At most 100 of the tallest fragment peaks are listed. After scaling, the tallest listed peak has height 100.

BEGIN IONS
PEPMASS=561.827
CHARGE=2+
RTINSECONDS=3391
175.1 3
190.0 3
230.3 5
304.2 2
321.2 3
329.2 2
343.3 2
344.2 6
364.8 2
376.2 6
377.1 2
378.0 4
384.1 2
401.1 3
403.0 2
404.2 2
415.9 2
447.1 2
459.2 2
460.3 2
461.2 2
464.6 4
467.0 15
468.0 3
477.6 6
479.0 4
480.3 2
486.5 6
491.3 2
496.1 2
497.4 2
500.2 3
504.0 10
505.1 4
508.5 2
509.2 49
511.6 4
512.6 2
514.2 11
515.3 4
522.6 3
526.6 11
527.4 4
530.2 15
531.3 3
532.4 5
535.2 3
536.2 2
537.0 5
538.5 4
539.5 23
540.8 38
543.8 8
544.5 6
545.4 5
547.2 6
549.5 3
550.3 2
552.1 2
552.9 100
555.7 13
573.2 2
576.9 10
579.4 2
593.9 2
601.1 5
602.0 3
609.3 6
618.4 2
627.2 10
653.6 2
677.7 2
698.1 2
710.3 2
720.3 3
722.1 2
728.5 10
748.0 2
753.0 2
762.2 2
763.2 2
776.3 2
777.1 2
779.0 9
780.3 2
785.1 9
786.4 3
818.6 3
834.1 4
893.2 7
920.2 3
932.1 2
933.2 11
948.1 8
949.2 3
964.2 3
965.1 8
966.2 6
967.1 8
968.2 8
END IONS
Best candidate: (tmt)-NGILTGYR - secure, 99%
Modified residues: a TMT 6/10/11-plex tag on the N-terminus
Backbone bonds with an ion: 7 of 7
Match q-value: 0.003
Protein: Protein sidekick-2 (Sdk2, Q6V4S5)
Location: 926-933
Taxon: Mus musculus
Precursor neutral mass: 1121.639 Da
Order not fixed by the main ion series: none
Identified fragments:
401.1: b2
479.0: y4-NH3
514.2: b3
515.3: b3 isotope
552.9: precursor-H2O²⁺
627.2: b4
728.5: b5
762.2: y7-NH3
779.0: y7
785.1: b6
948.1: b7
949.2: b7 isotope

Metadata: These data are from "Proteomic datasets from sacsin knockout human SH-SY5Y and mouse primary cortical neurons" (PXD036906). The sample derives from Mus musculus. Cleaved with trypsin. The experiment used CID for fragmentation. MS2 resolution: low (0.5 m/z tolerance).